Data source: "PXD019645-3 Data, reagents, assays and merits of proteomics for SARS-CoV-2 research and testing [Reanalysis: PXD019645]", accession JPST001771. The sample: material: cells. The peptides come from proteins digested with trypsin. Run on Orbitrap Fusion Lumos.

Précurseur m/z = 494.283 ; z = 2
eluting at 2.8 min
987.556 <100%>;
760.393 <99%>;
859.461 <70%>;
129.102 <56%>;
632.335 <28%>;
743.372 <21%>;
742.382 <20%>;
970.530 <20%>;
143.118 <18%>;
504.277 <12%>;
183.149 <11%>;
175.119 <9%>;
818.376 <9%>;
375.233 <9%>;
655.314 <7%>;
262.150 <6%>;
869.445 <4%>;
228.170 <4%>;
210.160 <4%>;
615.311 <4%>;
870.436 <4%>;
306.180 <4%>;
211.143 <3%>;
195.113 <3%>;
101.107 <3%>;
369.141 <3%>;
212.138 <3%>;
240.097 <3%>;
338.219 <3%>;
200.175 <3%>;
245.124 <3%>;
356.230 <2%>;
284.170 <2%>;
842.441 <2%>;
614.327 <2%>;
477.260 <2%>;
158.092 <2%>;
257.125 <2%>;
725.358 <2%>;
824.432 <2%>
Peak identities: {"175.12": "y1 +R", "262.15": "y2 +S", "375.23": "y3 +L", "504.28": "y4 +E", "632.34": "y5 +Q", "760.39": "y6 +Q", "859.46": "y7 +V", "228.17": "b2 +KV", "356.23": "b3 +Q", "158.09": "y1-NH3", "245.12": "y2-NH3", "614.33": "y5-H2O", "615.31": "y5-NH3", "742.38": "y6-H2O", "743.37": "y6-NH3", "842.44": "y7-NH3", "210.16": "b2-H2O", "211.14": "b2-NH3", "338.22": "b3-H2O", "101.11": "a1", "200.18": "a2", "987.56": "precursor", "257.13": "internal QQ"}
Suggested sequence: KVQQELSR
Conf.: very high
Competing matches: -
Elemental formula: C41H74N14O14
Intensity explained: 73%
Cleavages seen: 7 of 7
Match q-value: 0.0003
Neutral mass: 986.551 Da
Stretches of unproven order: none